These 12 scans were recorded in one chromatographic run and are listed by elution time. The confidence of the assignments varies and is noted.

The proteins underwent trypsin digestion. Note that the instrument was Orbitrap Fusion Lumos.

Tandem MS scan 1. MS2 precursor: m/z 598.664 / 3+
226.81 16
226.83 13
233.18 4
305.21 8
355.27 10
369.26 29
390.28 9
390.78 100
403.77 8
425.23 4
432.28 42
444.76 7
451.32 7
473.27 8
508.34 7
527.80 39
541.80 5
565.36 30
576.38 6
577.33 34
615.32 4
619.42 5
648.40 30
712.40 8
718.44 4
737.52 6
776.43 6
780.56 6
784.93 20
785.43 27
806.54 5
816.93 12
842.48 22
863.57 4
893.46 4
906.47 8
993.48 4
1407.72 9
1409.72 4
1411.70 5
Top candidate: [TMTpro]-K[TMTpro]C[Trioxidation]GHM[Oxidation]GGK[TMTpro]
Probability: 0.90
Other candidates: nothing close
Modified residues: a TMTpro tag on the N-terminus, a TMTpro tag on K1, trioxidation on C2, oxidation on M5 and a TMTpro tag on K8
Elemental formula: C56[13C]21H131N15[15N]6O22S2
Theoretical neutral mass: 1792.9746 Da
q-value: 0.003
What each peak is: 305.21 -> tag ion, 369.26 -> b1^2+, 425.23 -> y5^2+, 444.76 -> b2^2+, 451.32 -> y1, 473.27 -> b3^2+, 508.34 -> y2, 541.80 -> b4^2+, 565.36 -> y3, 577.33 -> precursor-CH4SO^3+, 615.32 -> b5^2+, 648.40 -> y4-CH4SO, 712.40 -> y4, 737.52 -> b1, 842.48 -> y6-CH4SO, 906.47 -> y6, 993.48 -> y7-CH4SO

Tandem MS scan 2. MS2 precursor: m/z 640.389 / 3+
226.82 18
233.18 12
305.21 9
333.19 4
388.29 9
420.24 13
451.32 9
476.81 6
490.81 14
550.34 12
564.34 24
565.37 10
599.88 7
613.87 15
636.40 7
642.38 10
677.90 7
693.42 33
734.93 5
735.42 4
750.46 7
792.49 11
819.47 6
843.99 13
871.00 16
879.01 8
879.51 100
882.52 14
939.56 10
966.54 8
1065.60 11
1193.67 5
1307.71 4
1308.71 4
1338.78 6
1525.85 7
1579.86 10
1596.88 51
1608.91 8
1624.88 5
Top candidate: [TMTpro]-DK[TMTpro]QFVGANK[TMTpro]
Probability: 0.99
Other candidates: nothing close
Modified residues: a TMTpro tag on the N-terminus, a TMTpro tag on K2 and a TMTpro tag on K9
Elemental formula: C68[13C]21H146N16[15N]6O23
Theoretical neutral mass: 1918.1458 Da
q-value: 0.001
Source protein: Uncharacterized protein (Bd0278, Q6MR23)
Protein's organism: Bdellovibrio bacteriovorus
What each peak is: 305.21 -> tag ion, 420.24 -> b1, 451.32 -> y1, 490.81 -> b3^2+, 564.34 -> b4^2+, 565.37 -> y2, 613.87 -> b5^2+, 636.40 -> y3, 642.38 -> b6^2+, 677.90 -> b7^2+, 693.42 -> y4, 734.93 -> b8^2+, 750.46 -> y8^2+, 792.49 -> y5, 939.56 -> y6

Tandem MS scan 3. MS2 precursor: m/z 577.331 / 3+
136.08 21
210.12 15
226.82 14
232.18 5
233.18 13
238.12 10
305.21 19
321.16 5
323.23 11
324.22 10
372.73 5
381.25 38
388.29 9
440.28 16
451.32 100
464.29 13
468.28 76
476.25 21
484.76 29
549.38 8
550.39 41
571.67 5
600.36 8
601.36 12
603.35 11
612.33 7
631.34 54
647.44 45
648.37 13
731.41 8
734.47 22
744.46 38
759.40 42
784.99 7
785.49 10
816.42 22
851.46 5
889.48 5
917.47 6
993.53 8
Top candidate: [TMTpro]-YYQGT[Dehydrated]PSPVK[TMTpro]
Probability: 0.45
Other candidates: [TMTpro]-YYQGTPS[Dehydrated]PVK[TMTpro] (confidence 0.25)
What each peak is (best match): 136.08 -> immonium Y, 238.12 -> int GT[Dehydrated]P, 305.21 -> tag ion, 324.22 -> y3^2+, 440.28 -> a1, 451.32 -> y1, 468.28 -> b1, 550.39 -> y2, 603.35 -> a2, 631.34 -> b2, 647.44 -> y3, 731.41 -> a3, 734.47 -> y4, 759.40 -> b3, 816.42 -> b4

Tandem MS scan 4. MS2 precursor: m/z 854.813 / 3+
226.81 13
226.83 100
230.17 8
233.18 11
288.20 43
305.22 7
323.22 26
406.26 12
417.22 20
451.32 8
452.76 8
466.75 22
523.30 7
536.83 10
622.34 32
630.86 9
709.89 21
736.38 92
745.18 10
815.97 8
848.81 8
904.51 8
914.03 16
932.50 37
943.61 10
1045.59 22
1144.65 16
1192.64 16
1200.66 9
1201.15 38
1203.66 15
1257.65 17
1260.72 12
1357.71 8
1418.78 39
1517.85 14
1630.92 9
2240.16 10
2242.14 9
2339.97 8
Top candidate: no reliable match

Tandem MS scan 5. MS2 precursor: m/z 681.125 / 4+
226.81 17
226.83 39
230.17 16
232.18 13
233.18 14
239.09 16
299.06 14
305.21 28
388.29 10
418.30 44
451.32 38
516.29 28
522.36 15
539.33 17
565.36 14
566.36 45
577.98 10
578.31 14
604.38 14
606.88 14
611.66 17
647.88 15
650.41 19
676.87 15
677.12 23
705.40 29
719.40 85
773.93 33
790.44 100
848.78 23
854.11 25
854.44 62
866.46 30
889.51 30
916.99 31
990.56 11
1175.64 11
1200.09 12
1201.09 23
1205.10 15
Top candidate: [TMTpro]-LWDAVTGQHDK[TMTpro]D[Dehydrated]DQAK[TMTpro]
Probability: 0.45
Other candidates: [TMTpro]-LWDAVTGQHDK[TMTpro]DD[Dehydrated]QAK[TMTpro] (confidence 0.40)
What each peak is (best match): 305.21 -> tag ion, 418.30 -> b1, 451.32 -> y1, 516.29 -> y8^3+, 522.36 -> y2, 577.98 -> y10^3+, 578.31 -> y10^3+ 13C, 604.38 -> b2, 611.66 -> y11^3+, 647.88 -> y6^2+, 650.41 -> y3, 676.87 -> precursor-NH3^4+, 677.12 -> precursor-NH3^4+ 13C, 705.40 -> y7^2+, 719.40 -> b3, 773.93 -> y8^2+, 790.44 -> b4, 866.46 -> y10^2+, 889.51 -> b5, 916.99 -> y11^2+, 990.56 -> b6, 1175.64 -> b8

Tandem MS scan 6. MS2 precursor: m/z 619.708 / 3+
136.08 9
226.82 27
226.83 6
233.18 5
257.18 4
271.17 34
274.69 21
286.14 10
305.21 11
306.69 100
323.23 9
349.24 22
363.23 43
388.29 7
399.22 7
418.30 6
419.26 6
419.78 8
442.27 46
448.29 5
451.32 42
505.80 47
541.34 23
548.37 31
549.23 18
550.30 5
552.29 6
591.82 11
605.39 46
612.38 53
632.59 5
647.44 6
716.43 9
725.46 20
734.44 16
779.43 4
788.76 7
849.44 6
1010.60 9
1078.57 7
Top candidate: [TMTpro]-HVAILGDLQ[Deamidated]GPK[TMTpro]
Probability: 0.99
Other candidates: nothing close
Modified residues: a TMTpro tag on the N-terminus, deamidation on Q9 and a TMTpro tag on K12
Elemental formula: C72[13C]14H143N17[15N]4O23
Theoretical neutral mass: 1856.1017 Da
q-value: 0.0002
What each peak is: 271.17 -> b2^2+, 274.69 -> y2^2+, 286.14 -> int LGD, 305.21 -> tag ion, 306.69 -> b3^2+, 363.23 -> b4^2+, 399.22 -> int ILGD, 419.78 -> b5^2+, 442.27 -> b1, 448.29 -> b6^2+, 451.32 -> y1, 505.80 -> b7^2+, 541.34 -> b2, 548.37 -> y2, 605.39 -> y3, 612.38 -> b3, 716.43 -> y4-H2O, 725.46 -> b4, 734.44 -> y4, 1010.60 -> b7

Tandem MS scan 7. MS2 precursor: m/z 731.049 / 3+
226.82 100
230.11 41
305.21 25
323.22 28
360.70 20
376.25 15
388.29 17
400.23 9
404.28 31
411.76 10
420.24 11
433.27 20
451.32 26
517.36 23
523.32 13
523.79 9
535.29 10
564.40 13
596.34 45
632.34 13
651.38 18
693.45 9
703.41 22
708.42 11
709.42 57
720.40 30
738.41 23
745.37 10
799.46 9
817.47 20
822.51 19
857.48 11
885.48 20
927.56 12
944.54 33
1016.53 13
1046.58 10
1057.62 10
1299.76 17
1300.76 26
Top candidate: [TMTpro]-AFQSFMEPADK[TMTpro]TPN
Probability: 0.99
Other candidates: nothing close
Modified residues: a TMTpro tag on the N-terminus and a TMTpro tag on K11
Elemental formula: C86[13C]14H153N19[15N]4O29S
Theoretical neutral mass: 2190.1276 Da
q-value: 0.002
What each peak is: 230.11 -> y2, 305.21 -> tag ion, 376.25 -> b1, 523.32 -> b2, 523.79 -> y7^2+, 651.38 -> b3, 720.40 -> b4-H2O, 738.41 -> b4, 817.47 -> int PADK[TMTpro]T, 857.48 -> a5, 885.48 -> b5, 1016.53 -> b6, 1046.58 -> y7

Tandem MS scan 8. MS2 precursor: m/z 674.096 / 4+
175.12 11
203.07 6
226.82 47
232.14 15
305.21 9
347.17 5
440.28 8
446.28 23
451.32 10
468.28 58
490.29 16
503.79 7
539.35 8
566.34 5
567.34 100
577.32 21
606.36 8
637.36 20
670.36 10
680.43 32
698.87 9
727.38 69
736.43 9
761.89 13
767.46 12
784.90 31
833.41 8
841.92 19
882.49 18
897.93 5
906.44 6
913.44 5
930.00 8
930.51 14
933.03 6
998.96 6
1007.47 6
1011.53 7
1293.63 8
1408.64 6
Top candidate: [TMTpro]-YVLSDENN[Deamidated]GGWFDK[TMTpro]FHR
Probability: 0.99
Other candidates: nothing close
Modified residues: a TMTpro tag on the N-terminus, deamidation on N8 and a TMTpro tag on K14
Elemental formula: C111[13C]14H179N27[15N]4O35
Theoretical neutral mass: 2692.3531 Da
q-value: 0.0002
Source protein: PLD phosphodiesterase domain-containing protein (Bd1257, Q6MNJ6)
Protein's organism: Bdellovibrio bacteriovorus
What each peak is: 175.12 -> y1, 203.07 -> int SD, 305.21 -> tag ion, 440.28 -> a1, 446.28 -> y4^2+, 468.28 -> b1, 503.79 -> y5^2+, 539.35 -> a2, 567.34 -> b2, 577.32 -> y6^2+, 670.36 -> y7^2+, 680.43 -> b3, 698.87 -> y8^2+, 727.38 -> y9^2+, 767.46 -> b4, 784.90 -> y10^2+, 833.41 -> y11-NH3^2+, 841.92 -> y11^2+, 882.49 -> b5, 897.93 -> y12-NH3^2+, 906.44 -> y12^2+, 998.96 -> y14-NH3^2+, 1007.47 -> y14^2+, 1011.53 -> b6

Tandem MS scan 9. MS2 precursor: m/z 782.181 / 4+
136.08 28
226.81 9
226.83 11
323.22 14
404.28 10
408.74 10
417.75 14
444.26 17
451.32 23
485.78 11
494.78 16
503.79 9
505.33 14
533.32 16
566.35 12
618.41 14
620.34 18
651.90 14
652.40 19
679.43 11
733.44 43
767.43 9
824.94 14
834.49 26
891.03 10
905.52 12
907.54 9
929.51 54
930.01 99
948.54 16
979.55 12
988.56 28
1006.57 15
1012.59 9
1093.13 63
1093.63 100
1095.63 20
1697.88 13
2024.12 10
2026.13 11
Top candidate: [TMTpro]-VTLDTATYVPIDDDHK[TMTpro]W[Trp->Kynurenin]VVLGR
Probability: 0.25
Other candidates: nothing close
What each peak is: 136.08 -> immonium Y, 404.28 -> b1, 505.33 -> b2, 618.41 -> b3, 651.90 -> y8^2+, 652.40 -> y8^2+ 13C, 733.44 -> b4, 834.49 -> b5, 905.52 -> b6, 929.51 -> y13^2+, 930.01 -> y13^2+ 13C, 988.56 -> b7-H2O, 1006.57 -> b7

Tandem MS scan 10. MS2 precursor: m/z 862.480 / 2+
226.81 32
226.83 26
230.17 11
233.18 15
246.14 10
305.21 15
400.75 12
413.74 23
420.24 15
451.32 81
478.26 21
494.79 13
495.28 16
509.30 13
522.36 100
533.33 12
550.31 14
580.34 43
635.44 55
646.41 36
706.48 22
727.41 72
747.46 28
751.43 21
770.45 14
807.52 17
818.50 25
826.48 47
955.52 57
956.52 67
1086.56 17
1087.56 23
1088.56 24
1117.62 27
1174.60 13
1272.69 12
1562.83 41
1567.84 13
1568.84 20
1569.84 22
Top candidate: [TMTpro]-DLLTANGQIFTVQ
Probability: 0.90
Other candidates: nothing close
Modified residues: a TMTpro tag on the N-terminus
Elemental formula: C71[13C]7H127N17[15N]2O24
Theoretical neutral mass: 1722.9477 Da
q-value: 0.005
Source protein: Malate dehydrogenase (mdh, P61973)
Protein's organism: Bdellovibrio bacteriovorus
What each peak is: 246.14 -> y2, 305.21 -> tag ion, 420.24 -> b1, 533.33 -> b2, 646.41 -> b3, 747.46 -> b4, 818.50 -> b5, 1117.62 -> b8

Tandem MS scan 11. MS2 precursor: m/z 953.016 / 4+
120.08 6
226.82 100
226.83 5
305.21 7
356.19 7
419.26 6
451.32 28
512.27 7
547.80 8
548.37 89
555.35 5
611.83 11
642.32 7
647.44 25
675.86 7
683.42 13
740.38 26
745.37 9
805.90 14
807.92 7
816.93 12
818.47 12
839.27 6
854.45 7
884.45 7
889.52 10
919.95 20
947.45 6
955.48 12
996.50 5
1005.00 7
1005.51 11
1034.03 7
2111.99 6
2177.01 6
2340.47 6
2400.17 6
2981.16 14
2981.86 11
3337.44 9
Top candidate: [TMTpro]-HIGPDAAQQQEMLN[Deamidated]AVGAQSLNALTGQIVPK[TMTpro]
Probability: 0.85
Other candidates: nothing close
Modified residues: a TMTpro tag on the N-terminus, deamidation on N14 and a TMTpro tag on K31
Elemental formula: C153[13C]14H276N42[15N]4O52S
Theoretical neutral mass: 3808.0439 Da
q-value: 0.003
What each peak is: 305.21 -> tag ion, 356.19 -> int VGAQ, 451.32 -> y1, 547.80 -> b8^2+, 548.37 -> y2, 555.35 -> b2, 611.83 -> b9^2+, 647.44 -> y3, 675.86 -> b10^2+, 740.38 -> b11^2+, 805.90 -> b12^2+, 919.95 -> b14^2+, 955.48 -> b15^2+, 996.50 -> b16-NH3^2+, 1005.00 -> b16^2+, 1005.51 -> b16^2+ 13C

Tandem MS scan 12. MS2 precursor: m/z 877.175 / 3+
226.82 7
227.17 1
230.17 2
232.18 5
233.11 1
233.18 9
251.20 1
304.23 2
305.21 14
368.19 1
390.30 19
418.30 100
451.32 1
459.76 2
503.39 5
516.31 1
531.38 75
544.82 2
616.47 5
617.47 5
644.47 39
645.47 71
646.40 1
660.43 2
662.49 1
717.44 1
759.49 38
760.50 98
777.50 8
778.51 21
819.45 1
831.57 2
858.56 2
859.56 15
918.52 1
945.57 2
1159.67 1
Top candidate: [TMTpro]-EILPTSPYILSTVESAATK[TMTpro] with an M+1 precursor
Probability: 0.35
Other candidates: [TMTpro]-AAIEAK[TMTpro]MQELAQASQK[TMTpro] (confidence 0.25)
What each peak is (best match): 305.21 -> tag ion, 451.32 -> y1, 660.43 -> b3, 945.57 -> b6